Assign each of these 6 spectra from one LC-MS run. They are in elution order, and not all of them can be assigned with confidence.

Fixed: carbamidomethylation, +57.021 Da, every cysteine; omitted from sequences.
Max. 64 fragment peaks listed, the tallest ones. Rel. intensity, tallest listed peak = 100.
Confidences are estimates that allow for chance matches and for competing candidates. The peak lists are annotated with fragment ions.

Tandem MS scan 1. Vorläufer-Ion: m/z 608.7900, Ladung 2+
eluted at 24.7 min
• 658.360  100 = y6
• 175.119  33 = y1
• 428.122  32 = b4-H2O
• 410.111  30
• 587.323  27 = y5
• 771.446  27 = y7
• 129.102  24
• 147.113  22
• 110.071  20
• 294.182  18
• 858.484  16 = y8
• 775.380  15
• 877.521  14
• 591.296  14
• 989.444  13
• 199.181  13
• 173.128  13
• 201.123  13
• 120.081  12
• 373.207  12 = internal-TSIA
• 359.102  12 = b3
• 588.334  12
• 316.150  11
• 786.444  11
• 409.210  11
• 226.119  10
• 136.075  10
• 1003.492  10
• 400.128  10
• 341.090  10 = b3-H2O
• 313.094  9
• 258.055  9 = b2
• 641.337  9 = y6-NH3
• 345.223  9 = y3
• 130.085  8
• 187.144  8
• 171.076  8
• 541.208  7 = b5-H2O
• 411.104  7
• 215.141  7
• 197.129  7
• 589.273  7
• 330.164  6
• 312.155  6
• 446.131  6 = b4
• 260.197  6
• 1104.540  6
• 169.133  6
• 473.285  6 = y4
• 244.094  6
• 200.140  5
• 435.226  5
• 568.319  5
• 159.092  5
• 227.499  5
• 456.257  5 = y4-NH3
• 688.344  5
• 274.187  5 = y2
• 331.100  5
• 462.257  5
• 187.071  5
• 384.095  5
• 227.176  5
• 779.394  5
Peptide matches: {"CN(-17.03)TSIANQAVR": 0.75}
Neutral mass: 1215.565 Da

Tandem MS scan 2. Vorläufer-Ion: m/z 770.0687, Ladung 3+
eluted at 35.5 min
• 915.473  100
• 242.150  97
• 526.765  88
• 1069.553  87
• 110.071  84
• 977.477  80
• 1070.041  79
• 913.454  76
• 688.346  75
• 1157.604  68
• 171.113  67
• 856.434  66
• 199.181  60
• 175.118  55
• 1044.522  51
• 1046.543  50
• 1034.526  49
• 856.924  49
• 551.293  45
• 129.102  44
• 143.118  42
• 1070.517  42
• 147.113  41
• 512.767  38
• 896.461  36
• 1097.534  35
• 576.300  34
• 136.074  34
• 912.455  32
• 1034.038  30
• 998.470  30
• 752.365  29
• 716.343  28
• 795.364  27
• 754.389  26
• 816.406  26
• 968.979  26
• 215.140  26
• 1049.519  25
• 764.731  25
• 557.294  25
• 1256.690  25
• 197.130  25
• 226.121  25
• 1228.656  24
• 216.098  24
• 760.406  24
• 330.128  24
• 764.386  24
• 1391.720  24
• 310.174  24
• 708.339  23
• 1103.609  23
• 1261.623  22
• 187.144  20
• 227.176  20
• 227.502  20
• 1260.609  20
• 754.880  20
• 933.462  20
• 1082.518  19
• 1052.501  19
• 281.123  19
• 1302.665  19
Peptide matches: not identified
Neutral mass: 2307.184 Da

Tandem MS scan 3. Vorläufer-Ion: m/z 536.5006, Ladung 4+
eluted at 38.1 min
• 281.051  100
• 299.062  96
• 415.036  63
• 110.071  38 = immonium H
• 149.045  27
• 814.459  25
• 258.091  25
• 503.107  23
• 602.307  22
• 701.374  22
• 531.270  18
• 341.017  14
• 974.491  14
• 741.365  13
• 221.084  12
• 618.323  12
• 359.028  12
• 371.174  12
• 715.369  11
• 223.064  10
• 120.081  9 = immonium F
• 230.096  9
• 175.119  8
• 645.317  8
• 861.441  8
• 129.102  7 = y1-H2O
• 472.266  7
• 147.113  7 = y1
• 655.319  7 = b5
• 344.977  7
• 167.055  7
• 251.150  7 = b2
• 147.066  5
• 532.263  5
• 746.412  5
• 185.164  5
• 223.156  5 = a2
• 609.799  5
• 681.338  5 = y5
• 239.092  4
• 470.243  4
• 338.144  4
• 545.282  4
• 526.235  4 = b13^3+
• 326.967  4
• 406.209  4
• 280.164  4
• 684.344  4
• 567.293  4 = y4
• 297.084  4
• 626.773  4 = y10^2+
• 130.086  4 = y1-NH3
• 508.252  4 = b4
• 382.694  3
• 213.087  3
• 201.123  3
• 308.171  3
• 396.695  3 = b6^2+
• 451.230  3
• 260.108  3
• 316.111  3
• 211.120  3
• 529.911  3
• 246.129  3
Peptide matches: {"HLQEFHVN(+0.98)GFDHNFCLK": 0.80}
Neutral mass: 2141.973 Da

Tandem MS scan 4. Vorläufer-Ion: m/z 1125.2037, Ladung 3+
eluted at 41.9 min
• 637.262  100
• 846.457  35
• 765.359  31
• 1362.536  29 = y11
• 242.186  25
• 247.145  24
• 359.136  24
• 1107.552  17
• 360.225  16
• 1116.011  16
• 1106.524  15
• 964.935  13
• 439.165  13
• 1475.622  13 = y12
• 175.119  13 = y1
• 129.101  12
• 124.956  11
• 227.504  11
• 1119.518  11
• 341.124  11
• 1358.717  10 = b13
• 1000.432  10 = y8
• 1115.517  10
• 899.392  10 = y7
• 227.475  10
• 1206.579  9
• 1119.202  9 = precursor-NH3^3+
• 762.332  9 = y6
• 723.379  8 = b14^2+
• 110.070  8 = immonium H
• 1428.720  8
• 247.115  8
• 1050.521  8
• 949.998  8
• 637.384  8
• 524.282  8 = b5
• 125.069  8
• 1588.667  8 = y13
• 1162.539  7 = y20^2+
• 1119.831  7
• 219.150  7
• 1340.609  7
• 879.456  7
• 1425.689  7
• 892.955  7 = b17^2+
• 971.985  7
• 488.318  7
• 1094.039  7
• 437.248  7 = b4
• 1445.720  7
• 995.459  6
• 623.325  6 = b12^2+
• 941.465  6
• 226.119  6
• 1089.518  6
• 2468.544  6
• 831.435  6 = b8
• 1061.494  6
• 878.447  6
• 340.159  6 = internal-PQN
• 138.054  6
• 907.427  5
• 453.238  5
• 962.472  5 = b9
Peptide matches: {"VSIHSLGHMSPVLSPQNLLSCDTHNQQGCR as its M+1 isotope": 0.55, "VSIHSLGHMSPVLSPQN(+0.98)LLSCDTHNQQGCR": 0.20, "VSIHSLGHMSPVLSPQ(+0.98)NLLSCDTHNQQGCR": 0.10}
Neutral mass: 3372.589 Da (M+1 peak)

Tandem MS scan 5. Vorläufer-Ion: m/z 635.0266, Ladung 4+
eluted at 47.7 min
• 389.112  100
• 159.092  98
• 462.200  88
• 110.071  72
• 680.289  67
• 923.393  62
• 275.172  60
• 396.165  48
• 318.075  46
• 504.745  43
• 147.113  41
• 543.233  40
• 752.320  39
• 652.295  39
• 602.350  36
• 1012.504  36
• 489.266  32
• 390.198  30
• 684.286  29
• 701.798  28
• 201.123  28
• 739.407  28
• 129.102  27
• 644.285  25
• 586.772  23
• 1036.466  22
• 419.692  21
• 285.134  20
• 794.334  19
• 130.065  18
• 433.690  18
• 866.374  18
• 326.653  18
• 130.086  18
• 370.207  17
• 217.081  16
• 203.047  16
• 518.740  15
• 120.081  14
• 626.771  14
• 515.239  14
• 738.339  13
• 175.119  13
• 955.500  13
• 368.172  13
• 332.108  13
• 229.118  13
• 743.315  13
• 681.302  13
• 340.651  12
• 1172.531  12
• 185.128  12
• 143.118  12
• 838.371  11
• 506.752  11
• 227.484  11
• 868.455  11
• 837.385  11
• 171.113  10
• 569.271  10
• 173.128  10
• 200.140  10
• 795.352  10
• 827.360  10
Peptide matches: no confident match
Neutral mass: 2536.077 Da

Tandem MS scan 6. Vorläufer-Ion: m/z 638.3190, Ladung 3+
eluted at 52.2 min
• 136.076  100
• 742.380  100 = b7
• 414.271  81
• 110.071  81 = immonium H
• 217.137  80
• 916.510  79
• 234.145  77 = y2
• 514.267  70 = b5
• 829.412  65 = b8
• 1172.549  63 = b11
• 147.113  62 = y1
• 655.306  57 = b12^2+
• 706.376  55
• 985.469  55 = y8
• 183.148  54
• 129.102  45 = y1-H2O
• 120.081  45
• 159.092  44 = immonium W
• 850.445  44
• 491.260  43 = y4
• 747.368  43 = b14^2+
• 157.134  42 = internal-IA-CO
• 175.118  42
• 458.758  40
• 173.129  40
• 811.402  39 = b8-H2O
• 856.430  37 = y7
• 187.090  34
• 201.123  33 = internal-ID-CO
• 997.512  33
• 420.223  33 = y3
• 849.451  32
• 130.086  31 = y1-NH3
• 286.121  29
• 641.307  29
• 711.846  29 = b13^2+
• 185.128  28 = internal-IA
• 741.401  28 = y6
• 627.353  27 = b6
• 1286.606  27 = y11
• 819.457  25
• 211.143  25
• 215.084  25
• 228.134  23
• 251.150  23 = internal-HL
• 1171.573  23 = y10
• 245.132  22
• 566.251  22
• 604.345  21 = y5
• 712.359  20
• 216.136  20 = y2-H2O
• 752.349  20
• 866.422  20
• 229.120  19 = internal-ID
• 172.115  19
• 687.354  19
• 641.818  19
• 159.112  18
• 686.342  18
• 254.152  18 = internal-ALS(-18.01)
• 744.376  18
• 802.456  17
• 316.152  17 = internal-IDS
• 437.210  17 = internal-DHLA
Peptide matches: {"M(+15.99)IALS(-18.01)IDSVEDHLAWSK": 0.65, "M(+15.99)IALSID(-18.01)SVEDHLAWSK": 0.15}
These differ only in where the modification sits.
Neutral mass: 1911.935 Da

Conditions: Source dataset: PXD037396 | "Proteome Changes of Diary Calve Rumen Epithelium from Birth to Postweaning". Biological source: Bos taurus. Conditions of this sample: strain: Holstein; material: rumen epithelium. The protease here was trypsin. Setup: Q Exactive HF, HCD.